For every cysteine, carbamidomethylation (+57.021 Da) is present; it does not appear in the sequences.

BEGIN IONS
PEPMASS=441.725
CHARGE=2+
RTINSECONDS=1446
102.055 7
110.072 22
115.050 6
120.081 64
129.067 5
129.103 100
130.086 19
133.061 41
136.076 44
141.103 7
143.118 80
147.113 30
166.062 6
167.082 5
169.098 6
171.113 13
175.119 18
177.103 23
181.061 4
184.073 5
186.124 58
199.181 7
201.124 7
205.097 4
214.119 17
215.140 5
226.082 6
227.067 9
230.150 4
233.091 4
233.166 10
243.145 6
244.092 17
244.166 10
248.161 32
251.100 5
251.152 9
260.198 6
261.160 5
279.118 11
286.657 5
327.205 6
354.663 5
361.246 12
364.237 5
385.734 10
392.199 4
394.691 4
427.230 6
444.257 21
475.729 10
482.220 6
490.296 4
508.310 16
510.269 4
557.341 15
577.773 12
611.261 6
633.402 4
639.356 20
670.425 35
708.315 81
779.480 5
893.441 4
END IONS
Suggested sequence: DQMFLTK (99%)
Modified residues: none; Elemental formula: C39H63N9O12S; Bonds covered: 5 of 6; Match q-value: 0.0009; Measured neutral mass: 881.435 Da; Residues whose order the peaks leave open: D1-Q2
Assigned peaks: immonium F (120.081); y1-H2O (129.103); y1-NH3 (130.086); y1 (147.113); b2-H2O (226.082); b2-NH3 (227.067); y2-H2O (230.150); b2 (244.092); y2 (248.161); y3 (361.246); internal-MFL (392.199); y4 (508.310); y5 (639.356)

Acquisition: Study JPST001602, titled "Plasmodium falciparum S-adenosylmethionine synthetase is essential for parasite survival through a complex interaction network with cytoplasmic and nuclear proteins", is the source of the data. Sample details: organism: Plasmodium falciparum; strain: NF54; extract: streptavidin pull-down of biotinylated proteins; method: nanoLC-MS/MS Orbitrap Exploris 480 DDA positive mode. The digest was prepared with trypsin. These are HCD spectra.